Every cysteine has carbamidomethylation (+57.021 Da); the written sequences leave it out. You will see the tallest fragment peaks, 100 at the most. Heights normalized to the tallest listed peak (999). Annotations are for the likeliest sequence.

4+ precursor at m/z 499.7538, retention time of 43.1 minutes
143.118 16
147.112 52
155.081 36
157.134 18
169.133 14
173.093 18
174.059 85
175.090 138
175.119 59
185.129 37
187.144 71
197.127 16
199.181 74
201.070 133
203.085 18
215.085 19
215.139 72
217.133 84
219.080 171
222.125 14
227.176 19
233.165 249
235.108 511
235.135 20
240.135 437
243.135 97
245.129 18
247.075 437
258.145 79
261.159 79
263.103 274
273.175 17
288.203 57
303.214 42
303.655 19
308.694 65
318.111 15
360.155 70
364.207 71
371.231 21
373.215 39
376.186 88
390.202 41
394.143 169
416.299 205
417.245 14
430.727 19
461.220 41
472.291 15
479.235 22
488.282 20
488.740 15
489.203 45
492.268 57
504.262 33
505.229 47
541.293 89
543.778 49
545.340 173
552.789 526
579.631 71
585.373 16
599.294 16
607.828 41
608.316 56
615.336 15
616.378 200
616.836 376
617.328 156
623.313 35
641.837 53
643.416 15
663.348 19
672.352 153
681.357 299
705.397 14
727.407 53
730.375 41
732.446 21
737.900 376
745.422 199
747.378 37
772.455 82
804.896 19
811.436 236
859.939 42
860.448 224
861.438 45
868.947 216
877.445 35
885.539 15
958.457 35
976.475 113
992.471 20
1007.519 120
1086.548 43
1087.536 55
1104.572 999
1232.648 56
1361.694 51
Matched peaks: 147.11 is y1 | 175.09 is int AM-CO | 203.09 is int AM | 215.14 is int IE-CO | 217.13 is int PF-CO | 219.08 is int MD-CO | 233.17 is int FI-CO | 235.11 is int DF-CO | 240.14 is int EK-H2O | 243.14 is int IE | 245.13 is int PF | 247.08 is int MD | 258.15 is int EK | 261.16 is int FI | 263.10 is int DF | 273.18 is y4++ | 303.21 is y2 | 308.69 is y5++ | 318.11 is int AMD | 360.16 is int PFD | 364.21 is y6-H2O++ | 371.23 is int IEK | 373.22 is y6++ | 376.19 is int DFI | 390.20 is int FIE | 394.14 is int MDF | 416.30 is y3 | 430.73 is y7++ | 492.27 is y12+++ | 504.26 is y8++ | 505.23 is int DFIE | 541.29 is y13+++ | 543.78 is y9-H2O++ | 545.34 is y4 | 552.79 is y9++ | 579.63 is y14+++ | 607.83 is y10-H2O++ | 608.32 is y10-NH3++ | 616.38 is y5 | 616.84 is y10++ | 623.31 is y15+++ | 672.35 is y11-H2O++ | 681.36 is y11++ | 727.41 is y6-H2O | 737.90 is y12++ | 745.42 is y6 | 811.44 is y13++ | 859.94 is y14-H2O++ | 860.45 is y7 | 868.95 is y14++ | 1007.52 is y8 | 1086.55 is y9-H2O | 1087.54 is y9-NH3 | 1104.57 is y9 | 1361.69 is y11
Best candidate: GAMDFIEKPFDEAELRK 0.99
Modified residues: none | Molecular formula: C89H138N22O28S | Theoretical neutral mass: 1994.9772 Da | Share of listed intensity explained: 83% | Cleavages seen: 15 of 16 | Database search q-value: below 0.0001 | Protein: Response regulator (styR, A0A095FFG9) | Residues: 107-123 | Measured neutral mass: 1994.986 Da

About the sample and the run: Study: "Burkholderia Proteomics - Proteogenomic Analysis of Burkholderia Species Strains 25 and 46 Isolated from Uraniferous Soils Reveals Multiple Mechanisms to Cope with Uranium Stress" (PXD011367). Organism of origin: Burkholderia sp. H5.7(2011). Enzyme used for proteolysis: trypsin. Spectra were acquired on Q Exactive.